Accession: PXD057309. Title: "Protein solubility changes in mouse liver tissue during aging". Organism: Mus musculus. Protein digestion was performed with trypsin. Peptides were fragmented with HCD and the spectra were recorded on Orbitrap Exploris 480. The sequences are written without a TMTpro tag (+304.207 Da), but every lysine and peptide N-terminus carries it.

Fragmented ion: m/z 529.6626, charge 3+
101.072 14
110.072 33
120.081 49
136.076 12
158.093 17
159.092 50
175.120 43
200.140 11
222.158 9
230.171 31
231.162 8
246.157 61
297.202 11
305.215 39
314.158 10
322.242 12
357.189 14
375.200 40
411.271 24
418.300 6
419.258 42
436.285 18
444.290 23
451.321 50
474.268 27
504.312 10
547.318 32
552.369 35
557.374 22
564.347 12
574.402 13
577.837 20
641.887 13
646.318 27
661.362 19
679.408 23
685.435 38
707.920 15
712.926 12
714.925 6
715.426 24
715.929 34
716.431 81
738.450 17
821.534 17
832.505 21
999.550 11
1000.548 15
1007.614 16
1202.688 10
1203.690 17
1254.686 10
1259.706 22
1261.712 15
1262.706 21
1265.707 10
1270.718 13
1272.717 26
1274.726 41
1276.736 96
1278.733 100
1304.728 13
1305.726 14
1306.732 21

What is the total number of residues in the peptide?
It has 7 residues.

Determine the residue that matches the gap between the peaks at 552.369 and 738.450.
A gap of 186.081 fits tryptophan (W), residue mass 186.079.

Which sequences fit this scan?
1) RLQFWTK | 99%

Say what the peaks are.
- 101.07: immonium Q
- 120.08: immonium F
- 159.09: immonium W
- 231.16: b(1)++
- 305.22: whole tag
- 451.32: y(1)
- 552.37: y(2)
- 557.37: b(2)-NH3
- 574.40: b(2)
- 685.44: b(3)-NH3
- 738.45: y(3)
- 832.51: b(4)-NH3

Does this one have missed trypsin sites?
After R1; 1 in total.

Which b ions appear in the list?
b1 and b2.

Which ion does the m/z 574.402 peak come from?
It is b(2) at m/z 574.402: the first 2 residues (RL), charge 1+.